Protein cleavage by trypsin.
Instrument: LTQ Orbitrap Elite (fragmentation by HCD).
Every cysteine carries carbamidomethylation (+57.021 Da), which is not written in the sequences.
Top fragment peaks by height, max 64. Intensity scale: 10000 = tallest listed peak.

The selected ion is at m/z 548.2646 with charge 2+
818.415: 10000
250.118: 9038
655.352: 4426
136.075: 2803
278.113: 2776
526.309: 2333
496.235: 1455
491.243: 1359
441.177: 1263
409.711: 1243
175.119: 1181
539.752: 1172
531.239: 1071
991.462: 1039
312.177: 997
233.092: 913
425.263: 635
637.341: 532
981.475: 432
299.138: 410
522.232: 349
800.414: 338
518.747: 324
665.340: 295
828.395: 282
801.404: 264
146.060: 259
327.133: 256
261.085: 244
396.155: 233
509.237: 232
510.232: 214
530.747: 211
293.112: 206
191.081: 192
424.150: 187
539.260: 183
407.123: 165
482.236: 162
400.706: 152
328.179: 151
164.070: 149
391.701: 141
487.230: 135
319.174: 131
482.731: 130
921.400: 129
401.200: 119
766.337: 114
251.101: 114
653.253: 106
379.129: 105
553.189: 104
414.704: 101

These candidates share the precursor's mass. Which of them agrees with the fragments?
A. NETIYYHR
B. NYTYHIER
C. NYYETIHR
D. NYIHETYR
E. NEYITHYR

Candidate C, NYYETIHR. Matched b and y ions per candidate: 5 for A, 7 for B, 13 for C, 7 for D and 4 for E.

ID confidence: near certain, 99%
Peak identities: 136.075 Y immonium; 175.119 y1; 250.118 a2; 261.085 b2-NH3; 278.113 b2; 293.112 int(YE); 299.138 int(YY-CO); 312.177 y2; 319.174 y5-H2O 2+; 327.133 int(YY); 328.179 y5 2+; 400.706 y6-H2O 2+; 401.200 y6-NH3 2+; 409.711 y6 2+; 424.150 b3-NH3; 425.263 y3; 441.177 b3; 482.236 y7-H2O 2+; 482.731 y7-NH3 2+; 491.243 y7 2+; 526.309 y4; 539.260 precursor-H2O 2+; 539.752 precursor-NH3 2+; 553.189 b4-NH3; 637.341 y5-H2O; 653.253 b5-H2O; 655.352 y5; 766.337 b6-H2O; 818.415 y6; 921.400 b7; 981.475 y7